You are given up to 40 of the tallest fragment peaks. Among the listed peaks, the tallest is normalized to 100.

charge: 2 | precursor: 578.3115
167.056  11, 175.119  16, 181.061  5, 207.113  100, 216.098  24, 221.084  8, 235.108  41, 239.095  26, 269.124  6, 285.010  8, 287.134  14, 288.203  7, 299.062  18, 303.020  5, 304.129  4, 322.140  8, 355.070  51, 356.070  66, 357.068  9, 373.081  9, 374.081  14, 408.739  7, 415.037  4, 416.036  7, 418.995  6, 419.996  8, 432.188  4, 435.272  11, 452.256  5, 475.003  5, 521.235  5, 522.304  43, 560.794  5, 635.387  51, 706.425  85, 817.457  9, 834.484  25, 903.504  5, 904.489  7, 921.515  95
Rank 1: AYSQALSFLR
Match confidence: 99%
PTMs: none
Molecular formula: C53H82N14O15
Monoisotopic mass: 1154.6084 Da
Intensity explained: 68%
Bond coverage: 8 of 9
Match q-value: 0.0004
Observed mass: 1154.608 Da
Order not shown by the fragments: A1-Y2
Labelled peaks:
175.119,y1
207.113,a2
216.098,int SQ
235.108,b2
269.124,int SQA-18
287.134,int SQA
288.203,y2
304.129,b3-18
322.140,b3
408.739,y7-18^2
432.188,b4-18
435.272,y3
452.256,y8-18^2
521.235,b5
522.304,y4
635.387,y5
706.425,y6
817.457,y7-17
834.484,y7
903.504,y8-18
904.489,y8-17
921.515,y8

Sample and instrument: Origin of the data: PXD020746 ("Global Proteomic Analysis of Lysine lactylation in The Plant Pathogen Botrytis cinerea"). Experimental condition: organism: Botrytis cinerea; strain: B05.10; material: mycelium; genotype: wild type; medium: YEPD; extract: anti-lactyllysine enriched tryptic peptides. Protease for the digest: trypsin. Instrument used: Q Exactive HF. Fragmentation used: HCD.